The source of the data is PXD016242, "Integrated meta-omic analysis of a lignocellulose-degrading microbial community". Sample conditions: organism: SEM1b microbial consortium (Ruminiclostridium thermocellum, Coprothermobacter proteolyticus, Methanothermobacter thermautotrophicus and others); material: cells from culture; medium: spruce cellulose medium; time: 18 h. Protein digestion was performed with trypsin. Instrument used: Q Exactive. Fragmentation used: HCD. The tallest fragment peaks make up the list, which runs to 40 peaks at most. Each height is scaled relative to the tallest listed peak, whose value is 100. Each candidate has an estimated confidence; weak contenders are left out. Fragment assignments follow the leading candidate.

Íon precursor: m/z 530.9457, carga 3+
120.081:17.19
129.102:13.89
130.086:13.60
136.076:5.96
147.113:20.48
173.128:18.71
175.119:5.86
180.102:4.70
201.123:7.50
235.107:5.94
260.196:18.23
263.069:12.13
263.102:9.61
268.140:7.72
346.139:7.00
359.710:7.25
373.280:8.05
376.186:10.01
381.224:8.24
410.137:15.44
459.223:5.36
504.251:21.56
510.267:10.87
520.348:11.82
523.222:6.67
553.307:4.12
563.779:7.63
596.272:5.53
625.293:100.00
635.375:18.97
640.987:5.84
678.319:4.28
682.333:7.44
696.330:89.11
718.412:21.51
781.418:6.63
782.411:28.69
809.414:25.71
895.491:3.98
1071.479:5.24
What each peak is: y1 +K = 147.11, y2 +L = 260.20, y3 +L = 373.28, y4 +F = 520.35, y5 +D = 635.38, y6 +M(+15.99) = 782.41, y7 +L = 895.49, b2 +(-17.03)-QR = 268.14, b3 +I = 381.22, b4 +E = 510.27, b5 +D = 625.29, b6 +A = 696.33, b7 +L = 809.41, b9 +M(+15.99)D = 1071.48, y1-H2O = 129.10, y1-NH3 = 130.09, y6-CH4SO = 718.41, b6-H2O = 678.32, a7 = 781.42, internal DF-CO = 235.11, internal M(+15.99)D = 263.07, internal DF = 263.10, internal DFL = 376.19, internal M(+15.99)DF = 410.14, internal LM(+15.99)DF = 523.22, immonium F = 120.08
Hits:
  (-17.03)-QRIEDALM(+15.99)DFLLK (very high)
PTMs: cyclisation to pyroglutamate on the N-terminus and oxidation on M8
Calculated monoisotopic mass: 1589.8123 Da
Backbone bonds with an ion: 11 of 12
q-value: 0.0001